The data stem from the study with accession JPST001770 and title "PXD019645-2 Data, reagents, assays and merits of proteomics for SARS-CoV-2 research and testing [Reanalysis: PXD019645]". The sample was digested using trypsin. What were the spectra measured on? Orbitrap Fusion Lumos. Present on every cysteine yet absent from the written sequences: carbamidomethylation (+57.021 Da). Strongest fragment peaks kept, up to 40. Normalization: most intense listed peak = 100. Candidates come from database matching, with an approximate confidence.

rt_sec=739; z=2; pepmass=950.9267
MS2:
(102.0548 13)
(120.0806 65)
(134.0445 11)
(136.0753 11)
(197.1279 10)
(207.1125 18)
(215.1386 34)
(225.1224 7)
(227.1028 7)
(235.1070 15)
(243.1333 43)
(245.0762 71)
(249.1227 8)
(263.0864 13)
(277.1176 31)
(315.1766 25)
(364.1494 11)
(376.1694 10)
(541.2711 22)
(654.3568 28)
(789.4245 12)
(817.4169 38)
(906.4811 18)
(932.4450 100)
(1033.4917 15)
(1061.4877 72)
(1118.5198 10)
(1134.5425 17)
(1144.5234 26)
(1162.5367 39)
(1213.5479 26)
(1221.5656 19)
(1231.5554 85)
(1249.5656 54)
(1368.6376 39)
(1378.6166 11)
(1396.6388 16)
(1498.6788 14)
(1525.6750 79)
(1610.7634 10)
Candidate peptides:
  SARPELYDETSFELED: 0.99
Elemental formula: C82H121N19O33
Calculated mass: 1899.8374 Da
Mass error: +0.8 ppm
Bonds covered: 12 of 15
Precursor neutral mass: 1899.839 Da
Peak annotations: 134.0445 y1, 263.0864 y2, 376.1694 y3, 315.1766 b3, 541.2711 b5, 654.3568 b6, 817.4169 b7, 932.4450 b8, 1061.4877 b9, 1162.5367 b10, 1249.5656 b11, 1396.6388 b12, 1525.6750 b13, 245.0762 y2-H2O, 1144.5234 b10-H2O, 1231.5554 b11-H2O, 1378.6166 b12-H2O, 789.4245 a7, 1033.4917 a9, 1134.5425 a10, 1221.5656 a11, 1368.6376 a12, 207.1125 int. SF-CO, 215.1386 int. EL-CO, 225.1224 int. EL-H2O, 227.1028 int. PE, 235.1070 int. SF, 243.1333 int. EL, 249.1227 int. FE-CO, 277.1176 int. FE, 364.1494 int. SFE, 102.0548 imm(E), 120.0806 imm(F), 136.0753 imm(Y)